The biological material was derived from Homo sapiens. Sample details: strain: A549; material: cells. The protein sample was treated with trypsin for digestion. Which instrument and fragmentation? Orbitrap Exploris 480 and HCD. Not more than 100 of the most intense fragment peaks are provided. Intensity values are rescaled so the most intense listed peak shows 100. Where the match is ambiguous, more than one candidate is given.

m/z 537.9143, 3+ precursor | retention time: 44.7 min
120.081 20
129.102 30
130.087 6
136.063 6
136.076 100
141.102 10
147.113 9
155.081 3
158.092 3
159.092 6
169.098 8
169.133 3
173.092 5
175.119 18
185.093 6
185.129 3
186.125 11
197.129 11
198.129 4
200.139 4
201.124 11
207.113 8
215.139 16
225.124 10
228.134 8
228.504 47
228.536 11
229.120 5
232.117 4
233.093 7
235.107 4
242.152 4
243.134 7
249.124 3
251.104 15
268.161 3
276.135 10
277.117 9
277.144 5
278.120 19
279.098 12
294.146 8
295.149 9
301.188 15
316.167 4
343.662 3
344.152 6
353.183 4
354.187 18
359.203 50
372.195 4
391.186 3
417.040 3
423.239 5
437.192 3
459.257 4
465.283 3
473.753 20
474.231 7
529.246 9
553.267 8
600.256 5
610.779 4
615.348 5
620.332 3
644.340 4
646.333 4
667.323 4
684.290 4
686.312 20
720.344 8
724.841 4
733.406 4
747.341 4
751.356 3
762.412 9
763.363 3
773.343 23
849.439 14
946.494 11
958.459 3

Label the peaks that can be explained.
y1 at 175.12, y3 at 359.20, y4 at 474.23, y6 at 686.31, y6^2 at 343.66, y7 at 773.34, y8 at 958.46, y9^2 at 553.27, y10^2 at 610.78, y11^2 at 667.32, y12^2 at 724.84, b2 at 279.10, y1-NH3 at 158.09, a2 at 251.10, Imm-F at 120.08, Imm-Y at 136.08

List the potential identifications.
1. YDLDFK[Carbamidomethyl]SPDDPSR - 90%

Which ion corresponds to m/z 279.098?
m/z 279.098 is labelled b2, which refers to the first 2 residues (YD), charge 1+.